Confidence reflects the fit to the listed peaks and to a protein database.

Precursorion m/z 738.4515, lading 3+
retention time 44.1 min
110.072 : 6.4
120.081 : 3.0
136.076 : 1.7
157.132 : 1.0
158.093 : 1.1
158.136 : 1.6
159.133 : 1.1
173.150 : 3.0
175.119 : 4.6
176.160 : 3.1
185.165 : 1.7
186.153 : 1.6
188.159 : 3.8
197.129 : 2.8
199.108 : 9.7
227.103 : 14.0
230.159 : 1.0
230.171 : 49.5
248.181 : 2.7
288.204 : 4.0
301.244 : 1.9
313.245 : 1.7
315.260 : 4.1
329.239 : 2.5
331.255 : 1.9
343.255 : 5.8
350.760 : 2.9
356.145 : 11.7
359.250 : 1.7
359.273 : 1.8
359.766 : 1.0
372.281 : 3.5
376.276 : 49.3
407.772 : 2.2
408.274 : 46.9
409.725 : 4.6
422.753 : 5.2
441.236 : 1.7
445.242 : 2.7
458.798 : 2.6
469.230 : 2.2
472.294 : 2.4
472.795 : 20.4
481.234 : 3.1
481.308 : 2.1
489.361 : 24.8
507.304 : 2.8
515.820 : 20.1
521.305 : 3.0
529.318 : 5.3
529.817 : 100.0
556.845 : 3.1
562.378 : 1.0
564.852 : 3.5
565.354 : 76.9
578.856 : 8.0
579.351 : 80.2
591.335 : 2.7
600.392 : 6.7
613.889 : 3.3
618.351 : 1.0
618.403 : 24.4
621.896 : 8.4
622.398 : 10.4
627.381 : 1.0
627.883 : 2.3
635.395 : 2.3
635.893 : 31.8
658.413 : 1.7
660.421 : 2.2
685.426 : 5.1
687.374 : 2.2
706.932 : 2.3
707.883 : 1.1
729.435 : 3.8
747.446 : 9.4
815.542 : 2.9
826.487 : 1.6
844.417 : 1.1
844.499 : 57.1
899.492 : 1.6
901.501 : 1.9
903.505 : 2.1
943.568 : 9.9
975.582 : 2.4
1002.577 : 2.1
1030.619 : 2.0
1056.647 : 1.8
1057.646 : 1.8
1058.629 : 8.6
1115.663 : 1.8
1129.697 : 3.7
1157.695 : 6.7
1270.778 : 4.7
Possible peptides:
- [+229.1629]-IK[+229.1629]DENVIVPEEIK[+229.1629] [very strong]
Precursor error: +1.8 ppm | Cleavages seen: 12 of 12 | Source protein: Titin (Ttn, A2ASS6) | Organism: Mus musculus | Cleavage: one end was not made by the enzyme | Order not shown by the fragments: none
What each peak is: b5^2+ at 529.817; b6^2+ at 579.351; y5 at 844.499; whole tag at 230.171; y1 at 376.276; b3^2+ at 408.274; b7^2+ at 635.893; y2 at 489.361; y3 at 618.403; b4^2+ at 472.795; internal PE at 227.103; internal PEE at 356.145; y6 at 943.568; internal PE-CO at 199.108; y4 at 747.446; b5 at 1058.629; b6 at 1157.695; y3-H2O at 600.392; b1 at 343.255; y5^2+ at 422.753; b8^2+ at 685.426; b7 at 1270.778; a1 at 315.260; y4-H2O at 729.435; a6 at 1129.697; b5-NH3^2+ at 521.305; b3 at 815.542; b2^2+ at 350.760; internal VP at 197.129; internal PEEI at 469.230; y7 M+1 at 1057.646; y7 at 1056.647; y1-NH3 at 359.250; y5-H2O at 826.487; b7-NH3^2+ at 627.381

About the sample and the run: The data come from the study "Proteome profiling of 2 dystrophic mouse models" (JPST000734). Derived from Mus musculus. Sample conditions: strain: C57BL/6 background; material: tibialis anterior muscle; health: mixed: healthy and Duchenne muscular dystrophy models; time: 80 weeks of age; multiplexed genotypes: wild type, mdx, mdx52 (3 mice each); fraction: IEF fraction 45. Protease: trypsin. Fragment spectra were generated by HCD and measured on Q Exactive.